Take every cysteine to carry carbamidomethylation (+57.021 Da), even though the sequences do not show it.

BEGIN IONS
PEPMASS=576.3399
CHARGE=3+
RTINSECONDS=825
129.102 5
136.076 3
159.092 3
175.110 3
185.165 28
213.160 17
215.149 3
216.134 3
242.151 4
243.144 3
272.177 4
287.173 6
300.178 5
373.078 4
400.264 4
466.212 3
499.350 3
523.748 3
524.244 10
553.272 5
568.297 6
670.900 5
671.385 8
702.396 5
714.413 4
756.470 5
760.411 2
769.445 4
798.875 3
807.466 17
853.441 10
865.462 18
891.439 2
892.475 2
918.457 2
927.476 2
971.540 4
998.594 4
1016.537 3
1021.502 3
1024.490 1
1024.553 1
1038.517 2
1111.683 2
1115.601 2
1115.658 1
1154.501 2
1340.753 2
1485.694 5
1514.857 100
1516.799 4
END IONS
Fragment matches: 185.165: a2 | 213.160: b2 | 242.151: internal GAL | 400.264: y3 | 670.900: y12++ | 714.413: y13++ | 756.470: y6 | 807.466: y15++ | 971.540: b10 | 998.594: y8 | 1111.683: y9 | 1514.857: y14
Matches:
#1 IVSSTGALELKEVPKR (confidence 0.99)
Mods: none | Chemical formula: C76H135N21O24 | Monoisotopic mass: 1725.9989 Da | Precursor error: -0.6 ppm | Cleavages seen: 8 of 15 | Neutral mass: 1725.998 Da

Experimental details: Sample details: organism: Schwanniomyces etchellsii; strain: CECT 11406; material: yeast cells. Enzymatic digestion was performed using trypsin. Acquisition instrument: TripleTOF 6600+.